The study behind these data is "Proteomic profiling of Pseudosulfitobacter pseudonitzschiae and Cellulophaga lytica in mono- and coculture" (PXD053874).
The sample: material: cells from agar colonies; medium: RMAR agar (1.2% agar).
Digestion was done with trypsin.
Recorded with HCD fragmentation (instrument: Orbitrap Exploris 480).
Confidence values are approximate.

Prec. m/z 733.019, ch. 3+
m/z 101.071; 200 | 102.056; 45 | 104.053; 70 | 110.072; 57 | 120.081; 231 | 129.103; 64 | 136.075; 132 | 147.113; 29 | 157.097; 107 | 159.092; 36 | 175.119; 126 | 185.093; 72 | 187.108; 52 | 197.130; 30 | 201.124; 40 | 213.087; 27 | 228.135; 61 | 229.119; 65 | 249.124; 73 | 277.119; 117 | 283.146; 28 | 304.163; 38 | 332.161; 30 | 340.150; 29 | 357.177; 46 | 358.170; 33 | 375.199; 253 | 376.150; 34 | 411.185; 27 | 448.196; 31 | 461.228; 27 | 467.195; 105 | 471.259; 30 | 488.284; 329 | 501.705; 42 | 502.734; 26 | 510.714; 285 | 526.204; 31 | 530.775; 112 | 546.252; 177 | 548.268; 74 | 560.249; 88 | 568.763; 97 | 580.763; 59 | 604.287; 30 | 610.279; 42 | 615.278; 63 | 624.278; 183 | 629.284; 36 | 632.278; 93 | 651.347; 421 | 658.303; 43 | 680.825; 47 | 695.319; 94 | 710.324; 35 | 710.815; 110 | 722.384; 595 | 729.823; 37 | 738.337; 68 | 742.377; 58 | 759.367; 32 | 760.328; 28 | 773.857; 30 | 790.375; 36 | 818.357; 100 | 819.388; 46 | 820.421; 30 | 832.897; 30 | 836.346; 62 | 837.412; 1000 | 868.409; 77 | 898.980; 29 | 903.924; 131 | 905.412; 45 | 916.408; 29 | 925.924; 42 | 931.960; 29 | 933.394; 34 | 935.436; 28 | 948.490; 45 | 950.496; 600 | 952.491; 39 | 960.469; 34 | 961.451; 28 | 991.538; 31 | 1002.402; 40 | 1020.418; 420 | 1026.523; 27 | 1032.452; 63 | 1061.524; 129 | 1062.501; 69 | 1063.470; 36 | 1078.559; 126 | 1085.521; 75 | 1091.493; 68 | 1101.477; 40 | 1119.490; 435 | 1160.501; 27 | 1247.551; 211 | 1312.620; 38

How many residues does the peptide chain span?
Length: 18 residues.

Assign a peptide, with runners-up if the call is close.
SPFYHWSDVQLDAYLAER [very strong]

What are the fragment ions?
- y1, 175.119
- y2, 304.163
- y3, 375.199
- y4, 488.284
- y5, 651.347
- y6, 722.384
- y7, 837.412
- y8, 950.496
- y9, 1078.559
- b2, 185.093
- b3, 332.161
- b5, 632.278
- b6, 818.357
- b8, 1020.418
- b8++, 510.714
- b9, 1119.490
- b9++, 560.249
- b10, 1247.551
- b10++, 624.278
- b11++, 680.825
- b12++, 738.337
- b13++, 773.857
- y3-NH3, 358.170
- y4-NH3, 471.259
- y9-NH3, 1061.524
- y9-H2O++, 530.775
- b8-H2O, 1002.402
- b8-H2O++, 501.705
- b9-H2O, 1101.477
- b10-H2O++, 615.278
- b12-NH3++, 729.823
- a2, 157.097
- a5, 604.287
- a9, 1091.493
- int. LD-CO, 201.124
- int. VQ, 228.135
- int. LD, 229.119
- int. QLD, 357.177
- int. FYH, 448.196
- int. HWSD, 526.204
- imm. Q, 101.071
- imm. E, 102.056
- imm. H, 110.072
- imm. F, 120.081
- imm. Y, 136.075
- imm. W, 159.092